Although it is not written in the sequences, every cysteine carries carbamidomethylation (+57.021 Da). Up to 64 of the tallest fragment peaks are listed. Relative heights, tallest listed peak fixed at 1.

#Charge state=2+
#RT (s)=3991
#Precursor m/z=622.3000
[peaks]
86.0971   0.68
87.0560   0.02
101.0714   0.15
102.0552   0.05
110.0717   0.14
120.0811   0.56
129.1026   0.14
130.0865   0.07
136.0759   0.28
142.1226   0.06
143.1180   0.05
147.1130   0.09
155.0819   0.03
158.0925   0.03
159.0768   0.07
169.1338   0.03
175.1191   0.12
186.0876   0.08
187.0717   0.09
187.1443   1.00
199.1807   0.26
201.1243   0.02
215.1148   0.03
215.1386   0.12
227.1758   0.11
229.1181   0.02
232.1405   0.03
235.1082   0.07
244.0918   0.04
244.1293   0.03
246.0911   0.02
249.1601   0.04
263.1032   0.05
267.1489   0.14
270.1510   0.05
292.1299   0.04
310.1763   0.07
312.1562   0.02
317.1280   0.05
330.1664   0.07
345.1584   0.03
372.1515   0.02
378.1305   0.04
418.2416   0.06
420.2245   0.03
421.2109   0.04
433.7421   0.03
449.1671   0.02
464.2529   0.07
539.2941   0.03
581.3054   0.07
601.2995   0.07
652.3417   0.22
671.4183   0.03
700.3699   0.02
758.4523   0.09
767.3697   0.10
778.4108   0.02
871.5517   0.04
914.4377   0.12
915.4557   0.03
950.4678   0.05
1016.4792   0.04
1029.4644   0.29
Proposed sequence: TIDFDAYSVGR
Estimated probability: 99%
Calculated monoisotopic mass: 1242.5881 Da | Intensity explained: 62% | Backbone bonds with an ion: 8 of 10 | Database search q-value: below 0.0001 | Protein: Amidohydrolase-related domain-containing protein (CRMP1, A0ABI7Y6J8) | Position in protein: 47-57 | Observed mass: 1242.585 Da | Stretches of unproven order: T1-I2, S8-V9
Fragment assignments: 175.1191 is y(1)+ | 232.1405 is y(2)+ | 418.2416 is y(4)+ | 581.3054 is y(5)+ | 652.3417 is y(6)+ | 767.3697 is y(7)+ | 914.4377 is y(8)+ | 1029.4644 is y(9)+ | 215.1386 is b(2)+ | 330.1664 is b(3)+ | 158.0925 is y(1)-NH3+ | 215.1148 is y(2)-NH3+ | 312.1562 is b(3)-H2O+ | 187.1443 is a(2)+ | 201.1243 is int. ID-CO | 229.1181 is int. ID | 235.1082 is int. AY | 244.1293 is int. SVG | 263.1032 is int. DF | 378.1305 is int. DFD | 421.2109 is int. AYSV | 449.1671 is int. DFDA | 86.0971 is imm L/I | 120.0811 is imm F | 136.0759 is imm Y
Looks chimeric with: DAGQISGLNVLR/2 at m/z 621.85, with 187.0717 is b(2)+ | 244.0918 is b(3)+ | 372.1515 is b(4)+ | 671.4183 is y(6)+ | 758.4523 is y(7)+

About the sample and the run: The analysed material came from Felis catus. Conditions of this sample: material: brain tissue; health: healthy. The enzyme used for digestion was trypsin. Spectra were acquired by HCD fragmentation; the instrument was Q Exactive HF.